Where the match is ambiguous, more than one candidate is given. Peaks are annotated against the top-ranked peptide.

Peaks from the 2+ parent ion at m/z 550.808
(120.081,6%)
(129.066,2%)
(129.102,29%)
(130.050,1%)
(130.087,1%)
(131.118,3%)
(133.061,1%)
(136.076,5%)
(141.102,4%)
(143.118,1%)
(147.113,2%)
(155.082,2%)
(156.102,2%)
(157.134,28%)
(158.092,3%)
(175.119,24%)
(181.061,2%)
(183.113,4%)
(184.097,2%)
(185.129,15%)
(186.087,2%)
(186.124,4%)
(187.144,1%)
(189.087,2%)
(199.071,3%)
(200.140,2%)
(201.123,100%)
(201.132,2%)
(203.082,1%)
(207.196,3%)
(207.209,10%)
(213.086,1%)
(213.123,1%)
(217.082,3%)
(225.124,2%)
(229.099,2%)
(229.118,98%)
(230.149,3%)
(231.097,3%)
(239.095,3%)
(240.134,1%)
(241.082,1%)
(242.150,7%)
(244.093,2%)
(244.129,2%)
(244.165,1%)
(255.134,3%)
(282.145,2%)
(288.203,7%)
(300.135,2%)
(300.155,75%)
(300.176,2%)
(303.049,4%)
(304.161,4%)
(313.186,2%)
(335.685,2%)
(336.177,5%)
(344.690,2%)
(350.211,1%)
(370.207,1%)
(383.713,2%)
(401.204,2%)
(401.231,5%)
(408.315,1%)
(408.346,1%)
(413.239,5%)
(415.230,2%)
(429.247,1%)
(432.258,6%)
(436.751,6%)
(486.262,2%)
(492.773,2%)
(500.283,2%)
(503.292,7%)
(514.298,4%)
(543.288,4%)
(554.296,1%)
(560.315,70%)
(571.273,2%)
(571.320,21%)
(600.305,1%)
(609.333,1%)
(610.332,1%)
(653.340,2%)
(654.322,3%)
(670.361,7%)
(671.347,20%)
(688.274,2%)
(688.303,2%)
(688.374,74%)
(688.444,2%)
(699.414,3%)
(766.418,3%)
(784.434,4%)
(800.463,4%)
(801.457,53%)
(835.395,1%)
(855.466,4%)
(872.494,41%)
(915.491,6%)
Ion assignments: 129.066 -> int(GA); 157.134 -> int(LA-28); 158.092 -> y_1-17; 175.119 -> y_1; 185.129 -> int(LA); 186.087 -> int(QG); 200.140 -> int(AK); 201.123 -> a_2; 229.118 -> b_2; 242.150 -> int(LQ); 282.145 -> b_3-18; 300.155 -> b_3; 304.161 -> y_2; 313.186 -> int(ALQ); 335.685 -> y_6-18(2+); 336.177 -> y_6-17(2+); 344.690 -> y_6(2+); 370.207 -> int(ALQG); 401.231 -> y_7(2+); 413.239 -> b_4; 415.230 -> y_3-17; 432.258 -> y_3; 436.751 -> y_8(2+); 486.262 -> y_4-17; 503.292 -> y_4; 543.288 -> y_5-17; 560.315 -> y_5; 670.361 -> y_6-18; 671.347 -> y_6-17; 688.374 -> y_6; 784.434 -> y_7-17; 801.457 -> y_7; 855.466 -> y_8-17; 872.494 -> y_8
Ranked matches:
1) DLALQGAKER - 0.99
Modifications: none
Calculated mass: 1099.5986 Da
Explained intensity: 77%
Taxon: Homo sapiens
Neutral mass: 1099.601 Da
Residues the ladder does not order: D1-L2

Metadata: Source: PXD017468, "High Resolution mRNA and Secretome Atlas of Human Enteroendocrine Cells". The sample was prepared from Homo sapiens. Sample conditions: material: organoid conditioned medium; treatment: forskolin; dose: 10 µM; time: 24 h secretion after 5 days differentiation; extract: 10 kDa filtrate, endogenous peptides. Enzymatic digestion was performed using trypsin. Recorded with HCD fragmentation (instrument: Q Exactive HF).